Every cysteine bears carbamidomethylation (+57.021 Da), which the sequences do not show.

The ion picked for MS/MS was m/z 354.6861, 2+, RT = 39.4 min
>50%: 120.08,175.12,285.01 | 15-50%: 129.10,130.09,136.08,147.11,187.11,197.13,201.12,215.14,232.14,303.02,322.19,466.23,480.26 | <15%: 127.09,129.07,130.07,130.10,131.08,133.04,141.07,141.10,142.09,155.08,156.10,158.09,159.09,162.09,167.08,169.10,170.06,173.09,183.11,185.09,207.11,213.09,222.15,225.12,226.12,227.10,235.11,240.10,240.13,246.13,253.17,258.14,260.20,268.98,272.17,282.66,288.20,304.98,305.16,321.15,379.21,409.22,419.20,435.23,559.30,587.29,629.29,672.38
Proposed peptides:
1) ATANFGK, weak, 40%
Neutral mass: 707.358 Da
Interpreted peaks: Imm-F = 120.08, y(1)-H2O = 129.10, y(1)-NH3 = 130.09, y(1) = 147.11, b(2)-H2O = 155.08, b(2) = 173.09, y(2)-NH3 = 187.11, b(3)-H2O = 226.12

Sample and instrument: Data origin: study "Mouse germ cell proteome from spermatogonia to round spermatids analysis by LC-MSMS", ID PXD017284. Taxonomy: Mus musculus. Conditions of this sample: material: male germ cells; time: round spermatids; fraction: fraction 1. Digestion: trypsin. Fragmentation: HCD; instrument: Q Exactive HF.